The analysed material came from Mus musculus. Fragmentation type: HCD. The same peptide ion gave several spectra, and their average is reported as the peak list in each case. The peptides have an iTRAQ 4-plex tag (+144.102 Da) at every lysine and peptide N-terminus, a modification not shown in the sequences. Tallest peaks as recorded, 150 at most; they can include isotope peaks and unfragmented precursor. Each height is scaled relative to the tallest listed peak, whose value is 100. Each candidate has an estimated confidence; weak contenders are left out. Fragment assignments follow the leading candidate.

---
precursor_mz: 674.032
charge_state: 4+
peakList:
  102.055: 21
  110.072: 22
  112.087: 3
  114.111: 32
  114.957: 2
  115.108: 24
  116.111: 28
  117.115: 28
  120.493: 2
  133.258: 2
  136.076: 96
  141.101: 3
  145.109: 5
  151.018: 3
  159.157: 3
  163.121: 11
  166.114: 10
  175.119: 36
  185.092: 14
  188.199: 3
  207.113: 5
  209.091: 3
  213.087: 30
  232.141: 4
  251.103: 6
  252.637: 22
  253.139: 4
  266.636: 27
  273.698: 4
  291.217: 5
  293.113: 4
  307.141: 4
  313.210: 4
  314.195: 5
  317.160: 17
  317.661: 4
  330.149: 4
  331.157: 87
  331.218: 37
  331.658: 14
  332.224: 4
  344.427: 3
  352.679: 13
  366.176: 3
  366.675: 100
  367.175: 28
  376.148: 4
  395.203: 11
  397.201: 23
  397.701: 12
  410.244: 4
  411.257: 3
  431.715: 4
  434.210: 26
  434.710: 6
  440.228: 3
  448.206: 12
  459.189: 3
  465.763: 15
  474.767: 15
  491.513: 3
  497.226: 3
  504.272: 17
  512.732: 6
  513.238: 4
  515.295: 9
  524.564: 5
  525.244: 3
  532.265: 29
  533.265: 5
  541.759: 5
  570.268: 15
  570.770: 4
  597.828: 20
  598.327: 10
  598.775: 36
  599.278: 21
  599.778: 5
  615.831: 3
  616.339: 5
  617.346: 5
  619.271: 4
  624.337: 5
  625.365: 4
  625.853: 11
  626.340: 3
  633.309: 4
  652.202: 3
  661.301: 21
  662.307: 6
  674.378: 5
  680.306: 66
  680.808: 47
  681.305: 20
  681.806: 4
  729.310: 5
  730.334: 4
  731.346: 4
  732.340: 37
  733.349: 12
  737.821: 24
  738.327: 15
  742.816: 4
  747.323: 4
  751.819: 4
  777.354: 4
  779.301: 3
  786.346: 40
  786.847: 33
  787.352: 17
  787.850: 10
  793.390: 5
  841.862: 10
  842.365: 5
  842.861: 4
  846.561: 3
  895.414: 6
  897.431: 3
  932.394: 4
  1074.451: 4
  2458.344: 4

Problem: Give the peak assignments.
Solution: y_1 +R 175.119; y_2 +R 331.218; y_2 2+ 166.114; y_6 793.390; y_6 2+ 397.201; y_12 2+ 729.310; b_1 +S 232.141; b_2 +Y 395.203; b_3 +H 532.265; b_3 2+ 266.636; b_4 +E 661.301; b_4 2+ 331.157; b_5 +A 732.340; b_5 2+ 366.675; b_6 +Y 895.414; b_6 2+ 448.206; b_7 2+ +E 512.732; y_2-H2O 313.210; y_2-NH3 314.195; y_7-H3PO4 2+ 431.715; y_9-H3PO4 2+ 541.759; y_10-H3PO4 2+ 570.268; y_11-H3PO4 2+ 598.775; y_12-H3PO4 2+ 680.306; y_13-H3PO4 2+ 737.821; y_14-H3PO4 2+ 786.346; y_16-H3PO4 2+ 932.394; a_3 504.272; a_4 633.309; internal PS 185.092; internal PD 213.087; internal SY 251.103; internal YE 293.113; internal PDY 376.148; imm(E) 102.055; imm(H) 110.072; imm(R-NH3) 112.087; imm(Y) 136.076; intact tag 145.109; reporter 114.111; reporter 115.108; reporter 116.111; reporter 117.115; b_4 2+ isotope 331.658; y_2 isotope 332.224; b_5 2+ isotope 367.175; y_6 2+ isotope 397.701; b_7 2+ isotope 513.238; b_3 isotope 533.265; y_10-H3PO4 2+ isotope 570.770; y_11-H3PO4 2+ isotope 599.278; y_11-H3PO4 2+ 2nd isotope 599.778; b_4 isotope 662.307; y_12-H3PO4 2+ isotope 680.808; y_12-H3PO4 2+ 2nd isotope 681.305; y_12-H3PO4 2+ 3rd isotope 681.806; b_5 isotope 733.349; y_13-H3PO4 2+ isotope 738.327; y_14-H3PO4 2+ isotope 786.847; y_14-H3PO4 2+ 2nd isotope 787.352; y_14-H3PO4 2+ 3rd isotope 787.850

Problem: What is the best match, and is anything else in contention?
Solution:
* SYHEAYEPDYGGGYS(ph)PSYDRR	99%

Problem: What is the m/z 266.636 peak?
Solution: Identity of m/z 266.636: b_3 2+ - the first 3 residues (SYH), charge 2+.

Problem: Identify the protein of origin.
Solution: Tight junction protein 2 (Tjp2, Q9Z0U1), residues 225 to 245.

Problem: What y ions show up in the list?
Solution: y1, y2, y6 and y12.